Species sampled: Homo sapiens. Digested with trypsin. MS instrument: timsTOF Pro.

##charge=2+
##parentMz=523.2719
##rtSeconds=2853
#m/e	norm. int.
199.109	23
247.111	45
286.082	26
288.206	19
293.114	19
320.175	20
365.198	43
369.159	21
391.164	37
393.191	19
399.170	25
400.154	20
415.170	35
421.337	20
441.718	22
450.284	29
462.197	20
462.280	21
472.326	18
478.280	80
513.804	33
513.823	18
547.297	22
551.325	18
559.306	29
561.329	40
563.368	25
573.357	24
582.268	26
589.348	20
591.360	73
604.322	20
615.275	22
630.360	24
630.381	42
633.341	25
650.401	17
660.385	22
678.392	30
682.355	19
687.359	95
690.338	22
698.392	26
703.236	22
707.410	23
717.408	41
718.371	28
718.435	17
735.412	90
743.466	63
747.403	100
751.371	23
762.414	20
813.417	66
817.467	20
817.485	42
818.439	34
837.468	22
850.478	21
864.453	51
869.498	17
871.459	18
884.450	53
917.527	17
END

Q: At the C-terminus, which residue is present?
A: That is tyrosine (Y).

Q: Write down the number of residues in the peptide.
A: The peptide has 10 residues.

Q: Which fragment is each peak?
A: 365.198 (b4) | 478.280 (b5) | 591.360 (b6) | 678.392 (b7) | 735.412 (b8) | 864.453 (b9) | 293.114 (y2-H2O) | 573.357 (b6-H2O) | 660.385 (b7-H2O) | 717.408 (b8-H2O) | 450.284 (a5) | 563.368 (a6) | 650.401 (a7)

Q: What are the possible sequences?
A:
1. LGHGLLSGEY (secure)